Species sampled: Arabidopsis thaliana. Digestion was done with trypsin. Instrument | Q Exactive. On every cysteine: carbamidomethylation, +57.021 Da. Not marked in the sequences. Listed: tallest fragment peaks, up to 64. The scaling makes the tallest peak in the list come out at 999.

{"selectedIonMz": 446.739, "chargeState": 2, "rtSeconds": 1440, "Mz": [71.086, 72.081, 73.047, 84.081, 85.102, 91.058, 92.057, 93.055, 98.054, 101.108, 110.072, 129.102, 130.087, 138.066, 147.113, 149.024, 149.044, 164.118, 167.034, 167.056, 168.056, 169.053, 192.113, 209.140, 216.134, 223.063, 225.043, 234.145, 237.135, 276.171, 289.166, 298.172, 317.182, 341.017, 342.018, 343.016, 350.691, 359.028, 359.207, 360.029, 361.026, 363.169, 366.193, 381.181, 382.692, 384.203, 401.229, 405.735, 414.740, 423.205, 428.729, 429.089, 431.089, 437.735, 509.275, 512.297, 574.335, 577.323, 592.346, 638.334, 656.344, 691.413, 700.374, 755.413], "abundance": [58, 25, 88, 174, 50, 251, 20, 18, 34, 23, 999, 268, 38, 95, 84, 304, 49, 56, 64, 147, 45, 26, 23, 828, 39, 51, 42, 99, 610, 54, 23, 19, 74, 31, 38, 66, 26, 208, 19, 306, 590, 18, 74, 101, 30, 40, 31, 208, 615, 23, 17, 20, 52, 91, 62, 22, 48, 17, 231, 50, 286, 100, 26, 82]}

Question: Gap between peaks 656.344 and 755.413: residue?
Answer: Peak-to-peak difference 99.069; matches valine (V), residue mass 99.068.

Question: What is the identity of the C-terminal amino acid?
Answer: The residue is lysine (K).

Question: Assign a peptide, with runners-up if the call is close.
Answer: HVFKM[Oxidation]SK (very high)

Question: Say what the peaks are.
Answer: 147.113 is y1+ +K, 234.145 is y2+ +S, 381.181 is y3+ +M[Oxidation], 509.275 is y4+ +K, 656.344 is y5+ +F, 755.413 is y6+ +V, 237.135 is b2+ +HV, 384.203 is b3+ +F, 512.297 is b4+ +K, 129.102 is y1-H2O+, 130.087 is y1-NH3+, 216.134 is y2-H2O+, 317.182 is y3-CH4SO+, 363.169 is y3-H2O+, 592.346 is y5-CH4SO+, 638.334 is y5-H2O+, 691.413 is y6-CH4SO+, 366.193 is b3-H2O+, 209.140 is a2+, 414.740 is p-CH4SO++, 437.735 is p-H2O++, 276.171 is internal FK, 423.205 is internal FKM[Oxidation], 72.081 is imm V, 84.081 is imm K-NH3, 101.108 is imm K, 110.072 is imm H

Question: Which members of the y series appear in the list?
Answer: y1, y2, y3, y4, y5 and y6.